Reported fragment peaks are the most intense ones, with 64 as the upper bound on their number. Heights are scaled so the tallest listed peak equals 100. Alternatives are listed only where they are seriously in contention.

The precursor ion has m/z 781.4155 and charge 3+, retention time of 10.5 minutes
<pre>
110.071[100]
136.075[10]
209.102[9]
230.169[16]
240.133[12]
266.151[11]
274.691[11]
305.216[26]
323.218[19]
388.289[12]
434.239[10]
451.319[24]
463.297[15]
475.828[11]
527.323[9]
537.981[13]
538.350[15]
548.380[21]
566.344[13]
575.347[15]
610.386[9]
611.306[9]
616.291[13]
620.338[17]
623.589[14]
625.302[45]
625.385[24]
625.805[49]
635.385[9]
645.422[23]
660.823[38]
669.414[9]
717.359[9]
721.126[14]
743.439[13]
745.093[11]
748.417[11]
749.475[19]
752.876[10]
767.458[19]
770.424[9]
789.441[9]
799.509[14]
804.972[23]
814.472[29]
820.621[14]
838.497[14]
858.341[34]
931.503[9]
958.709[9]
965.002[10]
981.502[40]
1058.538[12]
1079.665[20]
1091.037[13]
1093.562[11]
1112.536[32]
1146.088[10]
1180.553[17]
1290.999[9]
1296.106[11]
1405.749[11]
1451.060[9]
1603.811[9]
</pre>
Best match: [TMTpro]-WETPYMHALAAAASSK[TMTpro] - high
Formula: C94[13C]14H166N22[15N]4O29S
Monoisotopic mass: 2341.2386 Da
Mass error: -5.9 ppm
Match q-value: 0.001
From protein: Guanidinoacetate N-methyltransferase (GAMT, Q14353)
Protein positions: 45-60
Order taken from the database: W1-E2, T3-Y5
Marked peaks: 110.071 Imm-H | 136.075 Imm-Y | 305.216 whole tag | 451.319 y1+ | 463.297 a1+ | 538.350 y2+ | 616.291 b7-H2O++ | 620.338 b2+ | 625.302 b7++ | 625.385 y3+ | 625.805 b7++ iso1 | 660.823 b8++ | 717.359 b9++ | 752.876 b10++ | 767.458 y5+ | 838.497 y6+ | 981.502 b5+ | 1112.536 b6+

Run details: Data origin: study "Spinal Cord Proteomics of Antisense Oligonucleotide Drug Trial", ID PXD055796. Organism of origin: Homo sapiens. The sample: run type: fraction series; material: spinal cord tissue; extract: high-pH reversed-phase peptide fraction; fraction: 24. The enzyme used for digestion was trypsin. Peptides were fragmented with HCD and the spectra were recorded on Orbitrap Astral.